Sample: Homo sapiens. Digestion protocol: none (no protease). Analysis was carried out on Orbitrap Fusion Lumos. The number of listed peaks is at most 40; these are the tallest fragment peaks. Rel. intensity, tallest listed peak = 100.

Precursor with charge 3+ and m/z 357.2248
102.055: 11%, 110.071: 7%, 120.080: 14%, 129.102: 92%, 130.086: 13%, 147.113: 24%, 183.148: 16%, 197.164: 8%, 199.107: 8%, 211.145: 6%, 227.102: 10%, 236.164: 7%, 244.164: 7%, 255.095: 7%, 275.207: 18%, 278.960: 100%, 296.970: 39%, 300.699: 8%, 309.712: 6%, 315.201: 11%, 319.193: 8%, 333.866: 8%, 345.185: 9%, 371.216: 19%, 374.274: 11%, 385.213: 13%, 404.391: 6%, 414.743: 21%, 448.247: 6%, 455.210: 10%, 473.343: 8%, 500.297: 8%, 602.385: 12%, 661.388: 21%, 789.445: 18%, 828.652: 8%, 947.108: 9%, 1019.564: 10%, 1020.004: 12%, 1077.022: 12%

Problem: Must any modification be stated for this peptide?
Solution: No, none.

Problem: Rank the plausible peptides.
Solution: KLPEEVVKK (prob. 99%)

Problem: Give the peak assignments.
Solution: 147.11 [y1], 275.21 [y2], 374.27 [y3], 473.34 [y4], 602.39 [y5], 414.74 [y7^2+], 129.10 [y1-18], 130.09 [y1-17], 102.06 [E immonium]

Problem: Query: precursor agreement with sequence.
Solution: m/z (calc) = 357.2254; error = -1.6 ppm.